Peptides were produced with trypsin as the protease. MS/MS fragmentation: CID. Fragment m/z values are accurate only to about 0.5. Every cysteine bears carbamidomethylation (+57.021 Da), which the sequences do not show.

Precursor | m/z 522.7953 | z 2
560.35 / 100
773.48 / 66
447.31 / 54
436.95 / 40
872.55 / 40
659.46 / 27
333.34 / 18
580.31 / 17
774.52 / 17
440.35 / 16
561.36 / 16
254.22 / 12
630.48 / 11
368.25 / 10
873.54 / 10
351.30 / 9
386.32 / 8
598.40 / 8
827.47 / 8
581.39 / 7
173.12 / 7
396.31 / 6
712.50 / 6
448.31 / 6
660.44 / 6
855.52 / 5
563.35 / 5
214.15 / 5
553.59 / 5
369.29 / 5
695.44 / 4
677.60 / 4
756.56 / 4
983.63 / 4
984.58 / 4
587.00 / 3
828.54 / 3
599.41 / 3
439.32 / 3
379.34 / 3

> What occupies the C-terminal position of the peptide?
K, lysine.

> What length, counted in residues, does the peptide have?
Length: 9 residues.

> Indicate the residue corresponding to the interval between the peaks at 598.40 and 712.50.
The peaks are 114.10 apart, matching asparagine (N) with residue mass 114.04.

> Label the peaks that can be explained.
b2 173.12 | b3-H2O 254.22 | y2 333.34 | b4-H2O 368.25 | b4 386.32 | y7++ 436.95 | y3 447.31 | y3 13C 448.31 | y4 560.35 | y4 13C 561.36 | b6-H2O 580.31 | b6 598.40 | b6 13C 599.41 | y5 659.46 | y5 13C 660.44 | b7-NH3 695.44 | b7 712.50 | y6-NH3 756.56 | y6 773.48 | y6 13C 774.52 | y7-NH3 855.52 | y7 872.55 | y7 13C 873.54

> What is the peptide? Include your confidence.
  ATVNVLNWK (confidence 99%)

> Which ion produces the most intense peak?
It is y4 at m/z 560.35: the last 4 residues (LNWK), charge 1+.

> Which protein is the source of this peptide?
Large ribosomal subunit protein uL4 (rplD, P61061, Bdellovibrio bacteriovorus), residues 2 to 10.

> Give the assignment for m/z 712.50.
m/z 712.50 represents b7, namely the first 7 residues (ATVNVLN), charge 1+.